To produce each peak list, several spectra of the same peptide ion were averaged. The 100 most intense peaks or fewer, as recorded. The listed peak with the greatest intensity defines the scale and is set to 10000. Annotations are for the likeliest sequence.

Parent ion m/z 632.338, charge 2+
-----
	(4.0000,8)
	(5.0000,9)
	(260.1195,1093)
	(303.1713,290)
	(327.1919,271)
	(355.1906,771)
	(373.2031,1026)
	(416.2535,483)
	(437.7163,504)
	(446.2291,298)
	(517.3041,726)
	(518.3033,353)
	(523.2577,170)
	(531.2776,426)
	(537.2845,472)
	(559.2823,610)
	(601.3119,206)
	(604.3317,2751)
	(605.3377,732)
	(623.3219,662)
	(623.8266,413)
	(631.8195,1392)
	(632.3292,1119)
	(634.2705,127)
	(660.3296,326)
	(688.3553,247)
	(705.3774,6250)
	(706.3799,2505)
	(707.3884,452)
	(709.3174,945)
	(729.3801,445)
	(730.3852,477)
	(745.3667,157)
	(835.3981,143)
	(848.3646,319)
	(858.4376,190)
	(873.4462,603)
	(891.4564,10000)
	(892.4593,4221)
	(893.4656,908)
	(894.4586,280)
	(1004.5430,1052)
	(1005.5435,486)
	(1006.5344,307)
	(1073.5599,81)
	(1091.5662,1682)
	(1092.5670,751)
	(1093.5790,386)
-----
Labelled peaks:
ion	m/z
y2 +QR	303.1713
y3 +L	416.2535
y4 +T	517.3041
y5 +S	604.3317
y6 +T	705.3774
y7 +W	891.4564
y7(2+)	446.2291
y8 +I	1004.5430
y9 +S	1091.5662
b3 +TAS	260.1195
b4 +I	373.2031
b5 +W	559.2823
b6 +T	660.3296
y6-NH3	688.3553
y7-H2O	873.4462
y7-NH3(2+)	437.7163
y9-H2O	1073.5599
y9-H2O(2+)	537.2845
b4-H2O	355.1906
a5	531.2776
parent-H2O(2+)	623.3219
parent(2+)	632.3292
y4 M+1	518.3033
y5 M+1	605.3377
parent-H2O(2+) M+1	623.8266
y6 M+1	706.3799
y6 M+2	707.3884
y7 M+1	892.4593
y7 M+2	893.4656
y7 M+3	894.4586
y8 M+1	1005.5435
y8 M+2	1006.5344
y9 M+1	1092.5670
y9 M+2	1093.5790
Interpretation: TASIWTSTLQR [secure]
Theoretical neutral mass: 1262.6619 Da
Share of listed intensity explained: 90%

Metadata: Sample organism: Zea mays. Ions fragmented via CID.